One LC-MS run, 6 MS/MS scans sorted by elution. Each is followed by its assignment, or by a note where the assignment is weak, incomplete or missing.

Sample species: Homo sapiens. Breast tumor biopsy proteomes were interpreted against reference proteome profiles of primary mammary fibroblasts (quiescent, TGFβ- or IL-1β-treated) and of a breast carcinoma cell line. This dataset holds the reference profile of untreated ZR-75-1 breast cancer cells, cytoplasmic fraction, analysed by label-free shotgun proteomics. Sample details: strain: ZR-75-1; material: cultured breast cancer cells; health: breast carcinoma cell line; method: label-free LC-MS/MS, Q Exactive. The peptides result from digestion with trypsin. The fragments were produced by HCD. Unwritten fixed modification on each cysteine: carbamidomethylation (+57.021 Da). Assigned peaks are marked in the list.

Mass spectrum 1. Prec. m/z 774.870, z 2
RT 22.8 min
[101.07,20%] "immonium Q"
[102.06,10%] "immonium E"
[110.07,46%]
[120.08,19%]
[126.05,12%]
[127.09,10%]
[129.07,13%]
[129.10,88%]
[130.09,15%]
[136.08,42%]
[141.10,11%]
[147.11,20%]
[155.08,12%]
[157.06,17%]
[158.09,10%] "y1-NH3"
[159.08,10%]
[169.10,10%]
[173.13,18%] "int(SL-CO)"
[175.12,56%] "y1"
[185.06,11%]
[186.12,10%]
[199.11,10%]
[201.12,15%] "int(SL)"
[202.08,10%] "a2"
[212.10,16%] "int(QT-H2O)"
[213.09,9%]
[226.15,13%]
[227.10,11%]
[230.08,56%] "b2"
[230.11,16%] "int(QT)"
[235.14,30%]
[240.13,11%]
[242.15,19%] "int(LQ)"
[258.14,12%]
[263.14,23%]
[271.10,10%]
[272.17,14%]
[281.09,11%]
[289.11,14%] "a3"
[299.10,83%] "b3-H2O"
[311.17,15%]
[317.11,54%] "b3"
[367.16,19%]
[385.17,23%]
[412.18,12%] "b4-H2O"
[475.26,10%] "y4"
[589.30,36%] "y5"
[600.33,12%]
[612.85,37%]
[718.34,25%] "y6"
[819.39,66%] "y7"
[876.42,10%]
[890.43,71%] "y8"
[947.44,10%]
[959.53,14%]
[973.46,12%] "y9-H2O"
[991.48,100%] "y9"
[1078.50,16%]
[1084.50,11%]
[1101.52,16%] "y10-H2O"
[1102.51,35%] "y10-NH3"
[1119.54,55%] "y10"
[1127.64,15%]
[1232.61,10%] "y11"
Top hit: NN(+0.98)SLQTATENTQAR
Estimated confidence: 0.55
Competing matches: N(+0.98)NSLQTATENTQAR [0.40]
Measured neutral mass: 1547.725 Da

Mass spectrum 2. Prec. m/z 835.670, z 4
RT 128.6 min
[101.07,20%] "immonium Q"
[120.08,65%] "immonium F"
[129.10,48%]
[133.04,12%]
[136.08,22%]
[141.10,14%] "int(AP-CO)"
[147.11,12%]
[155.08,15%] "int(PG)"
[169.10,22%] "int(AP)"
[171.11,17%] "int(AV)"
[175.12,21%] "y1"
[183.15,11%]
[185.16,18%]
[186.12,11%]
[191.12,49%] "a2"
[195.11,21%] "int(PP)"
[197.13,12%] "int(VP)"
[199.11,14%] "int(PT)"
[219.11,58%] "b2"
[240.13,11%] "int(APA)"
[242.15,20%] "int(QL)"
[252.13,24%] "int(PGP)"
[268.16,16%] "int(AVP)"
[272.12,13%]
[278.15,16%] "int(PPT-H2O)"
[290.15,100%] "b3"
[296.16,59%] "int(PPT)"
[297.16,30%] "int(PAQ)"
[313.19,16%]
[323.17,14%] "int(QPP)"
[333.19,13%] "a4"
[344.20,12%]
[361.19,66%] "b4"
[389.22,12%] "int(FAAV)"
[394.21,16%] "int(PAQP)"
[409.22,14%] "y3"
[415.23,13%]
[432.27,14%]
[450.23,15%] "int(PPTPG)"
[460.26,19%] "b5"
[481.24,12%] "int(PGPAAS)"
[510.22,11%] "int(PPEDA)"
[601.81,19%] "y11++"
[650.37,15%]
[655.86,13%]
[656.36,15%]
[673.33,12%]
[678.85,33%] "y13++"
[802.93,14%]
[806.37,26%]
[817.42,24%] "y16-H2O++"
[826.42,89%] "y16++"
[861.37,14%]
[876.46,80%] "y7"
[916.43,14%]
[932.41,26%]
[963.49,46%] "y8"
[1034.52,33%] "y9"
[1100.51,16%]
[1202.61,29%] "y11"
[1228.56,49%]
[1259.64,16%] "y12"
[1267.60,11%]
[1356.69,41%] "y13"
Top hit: AFAAVPTSHPPEDAPAQPPTPGPAASPEQLSFR as its M+1 isotope
Estimated confidence: 0.90
Elemental formula: C150H224N40O47
Explained intensity: 74%
Measured neutral mass: 3338.651 Da (M+1 peak)
Order not fixed by the main ion series: A1-F2, P6-Q17, P18-T20, P23-A24, P27-L30, S31-F32

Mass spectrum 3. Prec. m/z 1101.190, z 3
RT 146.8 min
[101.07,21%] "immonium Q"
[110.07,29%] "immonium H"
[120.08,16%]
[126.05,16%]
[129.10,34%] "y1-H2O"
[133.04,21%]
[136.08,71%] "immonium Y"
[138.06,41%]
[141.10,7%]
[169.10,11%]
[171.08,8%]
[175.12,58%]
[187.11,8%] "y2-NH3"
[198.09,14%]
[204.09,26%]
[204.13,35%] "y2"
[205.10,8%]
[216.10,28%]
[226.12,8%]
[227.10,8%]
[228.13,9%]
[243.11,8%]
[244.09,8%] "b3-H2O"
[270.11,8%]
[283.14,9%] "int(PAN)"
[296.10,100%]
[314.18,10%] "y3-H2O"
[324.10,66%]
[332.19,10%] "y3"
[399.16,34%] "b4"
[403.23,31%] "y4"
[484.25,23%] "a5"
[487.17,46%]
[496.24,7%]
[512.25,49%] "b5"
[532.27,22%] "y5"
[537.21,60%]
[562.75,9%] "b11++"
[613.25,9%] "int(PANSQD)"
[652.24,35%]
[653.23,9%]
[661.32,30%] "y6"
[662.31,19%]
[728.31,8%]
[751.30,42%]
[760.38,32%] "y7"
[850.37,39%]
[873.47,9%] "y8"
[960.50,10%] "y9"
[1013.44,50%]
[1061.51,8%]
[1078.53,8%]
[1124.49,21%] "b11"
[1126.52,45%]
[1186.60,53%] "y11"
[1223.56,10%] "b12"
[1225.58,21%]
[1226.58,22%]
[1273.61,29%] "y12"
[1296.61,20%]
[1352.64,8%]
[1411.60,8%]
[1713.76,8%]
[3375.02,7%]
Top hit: SSSHLPANSQDVQGYITNQSPESIVEEAQGK as its M+1 isotope
Estimated confidence: 0.45
Competing matches: SSSHLPANSQDVQGYITN(+0.98)QSPESIVEEAQGK [0.15]; SSSHLPANSQDVQ(+0.98)GYITNQSPESIVEEAQGK [0.15]; SSSHLPANSQDVQGYITNQ(+0.98)SPESIVEEAQGK [0.10]
Measured neutral mass: 3300.548 Da (M+1 peak)

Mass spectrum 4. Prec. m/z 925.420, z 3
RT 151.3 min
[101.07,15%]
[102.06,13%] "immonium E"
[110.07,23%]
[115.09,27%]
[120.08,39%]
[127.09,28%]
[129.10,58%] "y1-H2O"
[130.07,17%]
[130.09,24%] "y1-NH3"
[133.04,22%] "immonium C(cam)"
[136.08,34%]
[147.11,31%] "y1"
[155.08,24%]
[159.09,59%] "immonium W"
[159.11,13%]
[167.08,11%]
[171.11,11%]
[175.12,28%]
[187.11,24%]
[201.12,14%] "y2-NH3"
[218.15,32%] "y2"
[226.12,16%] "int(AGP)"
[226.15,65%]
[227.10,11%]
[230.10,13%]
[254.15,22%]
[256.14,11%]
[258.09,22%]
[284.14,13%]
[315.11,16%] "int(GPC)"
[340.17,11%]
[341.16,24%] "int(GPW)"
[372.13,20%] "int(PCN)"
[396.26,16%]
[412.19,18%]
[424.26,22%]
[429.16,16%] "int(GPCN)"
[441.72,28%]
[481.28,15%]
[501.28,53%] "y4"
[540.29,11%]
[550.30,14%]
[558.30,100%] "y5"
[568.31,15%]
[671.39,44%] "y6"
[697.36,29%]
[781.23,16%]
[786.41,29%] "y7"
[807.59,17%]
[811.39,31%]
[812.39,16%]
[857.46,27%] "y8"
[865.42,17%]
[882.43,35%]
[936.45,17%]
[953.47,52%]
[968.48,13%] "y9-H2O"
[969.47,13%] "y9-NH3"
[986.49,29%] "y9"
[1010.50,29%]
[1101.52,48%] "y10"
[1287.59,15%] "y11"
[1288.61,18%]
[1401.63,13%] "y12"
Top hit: (+42.01)-M(+15.99)GIGLGSENAAGPCNWDEADIGPWAK
Estimated confidence: 0.90
Elemental formula: C119H176N32O41S2
Explained intensity: 45%
Measured neutral mass: 2773.238 Da
Order not fixed by the main ion series: M1-C14, P23-W24

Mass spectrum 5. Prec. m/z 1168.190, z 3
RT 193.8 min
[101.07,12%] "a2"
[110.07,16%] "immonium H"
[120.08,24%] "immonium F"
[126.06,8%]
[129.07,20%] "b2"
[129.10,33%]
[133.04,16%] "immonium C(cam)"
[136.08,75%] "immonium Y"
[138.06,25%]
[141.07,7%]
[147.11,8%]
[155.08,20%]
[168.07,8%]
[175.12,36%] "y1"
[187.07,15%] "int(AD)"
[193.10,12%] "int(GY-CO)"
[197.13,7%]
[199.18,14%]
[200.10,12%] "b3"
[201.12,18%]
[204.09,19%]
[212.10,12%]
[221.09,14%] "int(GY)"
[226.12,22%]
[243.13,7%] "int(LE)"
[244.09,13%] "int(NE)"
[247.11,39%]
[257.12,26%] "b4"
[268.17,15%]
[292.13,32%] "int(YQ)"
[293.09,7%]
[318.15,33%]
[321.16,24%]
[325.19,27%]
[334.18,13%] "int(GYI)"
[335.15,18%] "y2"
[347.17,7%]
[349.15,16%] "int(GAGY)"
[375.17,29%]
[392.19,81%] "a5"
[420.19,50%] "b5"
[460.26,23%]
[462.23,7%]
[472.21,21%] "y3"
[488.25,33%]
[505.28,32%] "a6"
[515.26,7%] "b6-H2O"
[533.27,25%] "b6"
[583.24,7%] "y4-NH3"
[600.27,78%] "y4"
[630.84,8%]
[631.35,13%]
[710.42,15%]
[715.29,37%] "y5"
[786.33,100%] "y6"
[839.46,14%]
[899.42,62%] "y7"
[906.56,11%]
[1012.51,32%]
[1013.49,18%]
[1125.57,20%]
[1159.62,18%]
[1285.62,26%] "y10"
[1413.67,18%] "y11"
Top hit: AGAGYILEDFNEAQCNTAYQCLLIADQHCR as its M+1 isotope
Estimated confidence: 0.40
Competing matches: AGAGYILEDFNEAQCN(+0.98)TAYQCLLIADQHCR [0.20]; AGAGYILEDFN(+0.98)EAQCNTAYQCLLIADQHCR [0.20]; AGAGYILEDFNEAQ(+0.98)CNTAYQCLLIADQHCR [0.10]
Measured neutral mass: 3501.548 Da (M+1 peak)

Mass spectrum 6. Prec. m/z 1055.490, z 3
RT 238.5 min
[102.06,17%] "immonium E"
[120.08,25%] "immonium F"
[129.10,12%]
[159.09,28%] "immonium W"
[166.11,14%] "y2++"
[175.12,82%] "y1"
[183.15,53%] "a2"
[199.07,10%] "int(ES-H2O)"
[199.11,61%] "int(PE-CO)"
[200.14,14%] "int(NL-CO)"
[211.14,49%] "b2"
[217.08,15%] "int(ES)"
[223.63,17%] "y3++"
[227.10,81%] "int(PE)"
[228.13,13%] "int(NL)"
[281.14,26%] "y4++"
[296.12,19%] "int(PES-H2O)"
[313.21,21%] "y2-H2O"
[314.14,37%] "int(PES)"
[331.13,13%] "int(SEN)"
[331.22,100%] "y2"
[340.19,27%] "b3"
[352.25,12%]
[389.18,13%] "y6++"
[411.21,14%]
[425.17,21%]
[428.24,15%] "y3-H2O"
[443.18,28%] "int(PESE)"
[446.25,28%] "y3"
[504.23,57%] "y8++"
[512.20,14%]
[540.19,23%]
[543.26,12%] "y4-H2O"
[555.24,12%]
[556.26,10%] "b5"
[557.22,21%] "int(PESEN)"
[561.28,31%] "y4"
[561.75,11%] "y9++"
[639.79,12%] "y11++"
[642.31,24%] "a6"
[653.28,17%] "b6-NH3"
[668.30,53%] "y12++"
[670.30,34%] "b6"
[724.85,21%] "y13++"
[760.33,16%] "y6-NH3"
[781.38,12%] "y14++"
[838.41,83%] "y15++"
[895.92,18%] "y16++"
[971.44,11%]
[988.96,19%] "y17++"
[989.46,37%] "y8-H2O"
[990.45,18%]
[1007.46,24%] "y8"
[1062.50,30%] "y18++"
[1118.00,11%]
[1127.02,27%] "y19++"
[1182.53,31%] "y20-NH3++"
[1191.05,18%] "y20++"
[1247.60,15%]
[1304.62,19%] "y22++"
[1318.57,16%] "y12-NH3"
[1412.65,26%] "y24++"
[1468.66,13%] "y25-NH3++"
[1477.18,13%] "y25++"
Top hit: LPESENLQEFWDNLIGGVDMVTDDDRR as its M+1 isotope
Estimated confidence: 0.90
Elemental formula: C135H207N37O49S
Explained intensity: 90%
Measured neutral mass: 3163.448 Da (M+1 peak)
Order not fixed by the main ion series: L1-P2, S4-E5, G17-V18, M20-V21, T22-D23